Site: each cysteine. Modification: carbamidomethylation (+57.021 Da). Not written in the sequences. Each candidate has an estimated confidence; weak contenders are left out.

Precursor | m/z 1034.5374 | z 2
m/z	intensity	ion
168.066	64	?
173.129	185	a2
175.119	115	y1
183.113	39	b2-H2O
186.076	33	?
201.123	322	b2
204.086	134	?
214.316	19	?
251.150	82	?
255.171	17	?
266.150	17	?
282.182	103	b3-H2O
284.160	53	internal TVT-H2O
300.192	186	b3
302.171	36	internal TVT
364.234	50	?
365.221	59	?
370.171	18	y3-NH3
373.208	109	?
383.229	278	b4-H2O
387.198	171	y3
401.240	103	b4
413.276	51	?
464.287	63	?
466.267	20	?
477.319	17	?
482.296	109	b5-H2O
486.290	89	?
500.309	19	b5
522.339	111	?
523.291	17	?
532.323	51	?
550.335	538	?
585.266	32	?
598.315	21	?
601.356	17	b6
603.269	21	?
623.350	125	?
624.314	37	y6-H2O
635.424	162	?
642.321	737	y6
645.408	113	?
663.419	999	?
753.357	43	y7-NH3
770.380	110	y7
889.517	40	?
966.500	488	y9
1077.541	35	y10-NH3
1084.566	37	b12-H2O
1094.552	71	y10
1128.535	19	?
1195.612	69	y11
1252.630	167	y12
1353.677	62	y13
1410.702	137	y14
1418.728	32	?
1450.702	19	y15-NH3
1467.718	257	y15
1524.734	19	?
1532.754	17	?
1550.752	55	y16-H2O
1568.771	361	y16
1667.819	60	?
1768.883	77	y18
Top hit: TVVTVTGGTGTQPVQPGTPDR - almost certain
PTMs: none; Monoisotopic mass: 2067.0596 Da; Mass error: +0.3 ppm; Share of listed intensity explained: 58%; Protein: Chitin-binding type-2 domain-containing protein (DPMN_064731, A0A9D4CE42); Neutral mass: 2067.060 Da; Stretches of unproven order: T1-V2, P13-V14, P16-T18, P19-D20

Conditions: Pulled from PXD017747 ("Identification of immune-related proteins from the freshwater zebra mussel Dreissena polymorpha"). The sample comes from Dreissena polymorpha. Digestion protease: trypsin. The experiment used Q Exactive HF as its mass spectrometer.